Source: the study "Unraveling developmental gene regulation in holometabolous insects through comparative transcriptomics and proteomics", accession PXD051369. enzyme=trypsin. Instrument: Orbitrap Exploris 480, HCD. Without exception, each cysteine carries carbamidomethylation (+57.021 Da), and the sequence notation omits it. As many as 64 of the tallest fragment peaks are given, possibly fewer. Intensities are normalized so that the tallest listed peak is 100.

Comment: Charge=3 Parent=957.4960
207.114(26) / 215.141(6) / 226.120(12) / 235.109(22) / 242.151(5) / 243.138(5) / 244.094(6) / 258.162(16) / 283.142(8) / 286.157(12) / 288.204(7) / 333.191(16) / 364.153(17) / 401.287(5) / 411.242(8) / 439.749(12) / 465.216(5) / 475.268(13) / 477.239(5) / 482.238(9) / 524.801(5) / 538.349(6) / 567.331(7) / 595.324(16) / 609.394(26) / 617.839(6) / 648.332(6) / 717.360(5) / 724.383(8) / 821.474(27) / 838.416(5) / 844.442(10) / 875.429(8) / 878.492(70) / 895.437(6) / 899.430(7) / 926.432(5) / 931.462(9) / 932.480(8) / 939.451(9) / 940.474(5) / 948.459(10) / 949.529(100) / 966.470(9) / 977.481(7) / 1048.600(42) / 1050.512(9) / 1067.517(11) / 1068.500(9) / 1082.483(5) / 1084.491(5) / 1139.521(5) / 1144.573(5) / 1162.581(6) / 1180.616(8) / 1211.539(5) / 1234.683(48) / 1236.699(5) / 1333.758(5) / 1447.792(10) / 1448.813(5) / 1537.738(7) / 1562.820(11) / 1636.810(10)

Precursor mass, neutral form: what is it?
Using (m/z − 1.00728) × 3, the mass is 2869.466 Da.

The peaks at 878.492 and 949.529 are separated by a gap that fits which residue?
A residue mass of 71.037, that of alanine (A), matches the observed gap of 71.037.

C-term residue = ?
R = arginine.

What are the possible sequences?
- AGAGPQIENGATLQDGGVWVAGPDAHLLR (confidence 99%)

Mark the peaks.
215.14 → internal TL
226.12 → internal PQ
242.15 → internal QI
243.14 → internal IE
244.09 → internal EN
258.16 → internal VW-CO
283.14 → internal GPQ
286.16 → internal VW
288.20 → y2
401.29 → y3
411.24 → y7²⁺
439.75 → y8²⁺
465.22 → b6-NH3
475.27 → y9²⁺
482.24 → b6
524.80 → y10²⁺
538.35 → y4
567.33 → a7
595.32 → b7
609.39 → y5
617.84 → y11²⁺
724.38 → y14²⁺
821.47 → y7
838.42 → b9
878.49 → y8
895.44 → b10
948.46 → b11-H2O
949.53 → y9
966.47 → b11
1048.60 → y10
1050.51 → b12-NH3
1067.52 → b12
1162.58 → b13-H2O
1180.62 → b13
1234.68 → y11
1333.76 → y12
1447.79 → y14
1537.74 → b17
1562.82 → y15
1636.81 → b18

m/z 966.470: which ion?
The peak at m/z 966.470 is b11: the first 11 residues (AGAGPQIENGA), charge 1+.